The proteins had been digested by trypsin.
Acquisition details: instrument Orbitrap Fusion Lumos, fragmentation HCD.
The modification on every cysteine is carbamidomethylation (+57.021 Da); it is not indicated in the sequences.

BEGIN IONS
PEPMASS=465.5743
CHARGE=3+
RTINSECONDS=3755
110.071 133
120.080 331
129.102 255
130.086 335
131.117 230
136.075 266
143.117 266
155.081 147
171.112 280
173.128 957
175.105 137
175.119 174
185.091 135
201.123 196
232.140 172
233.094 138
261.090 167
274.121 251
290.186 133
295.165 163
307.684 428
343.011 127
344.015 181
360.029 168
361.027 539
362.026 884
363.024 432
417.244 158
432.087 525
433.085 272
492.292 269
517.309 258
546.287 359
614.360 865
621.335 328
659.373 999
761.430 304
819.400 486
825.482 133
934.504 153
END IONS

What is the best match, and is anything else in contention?
1. SLMEANKEFLGR [secure, 99%]

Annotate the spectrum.
175.119 [y1], 232.140 [y2], 492.292 [y4], 621.335 [y5], 934.504 [y8], 201.123 [b2], 173.128 [a2], 120.080 [F immonium]

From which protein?
N-terminal acetyltransferase A complex auxiliary subunit NAA15 (NAA15, Q8VZM1), residues 747 to 758 (not unique: other genes encoding it, 2).

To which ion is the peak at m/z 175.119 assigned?
Peak m/z 175.119 -> y1: the last residue (R), charge 1+.

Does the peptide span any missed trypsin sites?
missed=1; after K7.